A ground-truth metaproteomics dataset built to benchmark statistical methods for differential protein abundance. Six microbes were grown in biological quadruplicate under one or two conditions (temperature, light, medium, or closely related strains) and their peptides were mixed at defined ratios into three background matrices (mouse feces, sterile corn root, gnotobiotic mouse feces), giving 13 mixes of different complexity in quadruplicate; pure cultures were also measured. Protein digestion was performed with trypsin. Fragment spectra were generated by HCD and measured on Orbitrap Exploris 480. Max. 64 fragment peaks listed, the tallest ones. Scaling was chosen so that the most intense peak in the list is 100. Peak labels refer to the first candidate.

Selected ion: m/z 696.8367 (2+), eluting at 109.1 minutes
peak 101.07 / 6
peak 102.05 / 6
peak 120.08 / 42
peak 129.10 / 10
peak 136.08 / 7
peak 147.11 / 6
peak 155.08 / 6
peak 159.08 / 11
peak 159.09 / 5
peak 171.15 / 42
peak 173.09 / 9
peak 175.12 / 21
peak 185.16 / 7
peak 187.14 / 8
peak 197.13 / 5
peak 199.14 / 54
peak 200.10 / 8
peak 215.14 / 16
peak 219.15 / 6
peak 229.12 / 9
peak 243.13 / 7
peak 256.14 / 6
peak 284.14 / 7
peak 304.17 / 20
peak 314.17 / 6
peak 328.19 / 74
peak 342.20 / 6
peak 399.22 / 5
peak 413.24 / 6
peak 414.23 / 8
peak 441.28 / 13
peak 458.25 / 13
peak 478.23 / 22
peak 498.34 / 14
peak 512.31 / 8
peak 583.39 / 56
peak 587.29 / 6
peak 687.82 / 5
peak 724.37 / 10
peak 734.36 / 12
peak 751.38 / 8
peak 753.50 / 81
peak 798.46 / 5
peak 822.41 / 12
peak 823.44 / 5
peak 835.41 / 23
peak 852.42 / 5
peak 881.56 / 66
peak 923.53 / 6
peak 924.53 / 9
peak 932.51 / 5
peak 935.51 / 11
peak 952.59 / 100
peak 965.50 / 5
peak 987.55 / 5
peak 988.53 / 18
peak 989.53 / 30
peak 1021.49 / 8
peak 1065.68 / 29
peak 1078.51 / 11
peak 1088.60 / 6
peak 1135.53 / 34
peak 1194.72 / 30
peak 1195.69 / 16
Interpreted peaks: 175.12 is y1, 458.25 is y3, 587.29 is y4, 734.36 is y5, 835.41 is y6, 1021.49 is y7, 1078.51 is y8, 1135.53 is y9, 159.08 is b2, 102.05 is immonium E, 120.08 is immonium F, 159.09 is immonium W
Top candidate: TGVGGWTFEPWR (0.99)
Modifications: none | Molecular formula: C66H89N17O17 | Calculated monoisotopic mass: 1391.6622 Da | Share of listed intensity explained: 17% | Backbone bonds with an ion: 9 of 11 | Precursor neutral mass: 1391.659 Da | Stretches of unproven order: T1-G2, P10-W11
Probable second peptide in the scan: VVEIAQGLPVLVR/2 at m/z 696.93, with 199.14 is b2, 328.19 is b3, 512.31 is b5, 583.39 is y5, 753.50 is y7, 881.56 is y8, 952.59 is y9, 1065.68 is y10, 1194.72 is y11